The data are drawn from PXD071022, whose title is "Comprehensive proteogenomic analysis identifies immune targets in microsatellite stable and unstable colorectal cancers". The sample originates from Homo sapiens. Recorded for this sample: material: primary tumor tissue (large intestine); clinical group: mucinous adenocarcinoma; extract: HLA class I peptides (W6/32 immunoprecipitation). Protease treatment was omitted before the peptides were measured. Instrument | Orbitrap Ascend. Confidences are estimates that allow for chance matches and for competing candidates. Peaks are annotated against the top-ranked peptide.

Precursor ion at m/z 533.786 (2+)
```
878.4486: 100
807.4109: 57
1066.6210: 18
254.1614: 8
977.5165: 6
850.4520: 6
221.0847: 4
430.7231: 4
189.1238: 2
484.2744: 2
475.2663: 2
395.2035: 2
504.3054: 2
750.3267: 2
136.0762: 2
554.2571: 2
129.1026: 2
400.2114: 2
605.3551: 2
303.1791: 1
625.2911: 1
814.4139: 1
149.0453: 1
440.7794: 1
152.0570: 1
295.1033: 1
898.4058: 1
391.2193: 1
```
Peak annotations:
y2 +VA	189.1238
b2 +RP	254.1614
b3 +H	391.2193
b4 +L	504.3054
b5 +T	605.3551
b5²⁺	303.1791
b7 +SD	807.4109
b8 +A	878.4486
b9 +V	977.5165
b7-H2O²⁺	395.2035
b8-H2O²⁺	430.7231
a8	850.4520
Assignment: RPHLTSDAVA [very strong]
Modified residues: none
Chemical formula: C45H75N15O15
Share of listed intensity explained: 82%
Bond coverage: 7 of 9
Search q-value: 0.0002
From protein: Epidermal growth factor receptor kinase substrate 8-like protein 1 (EPS8L1, Q8TE68)
Observed mass: 1065.557 Da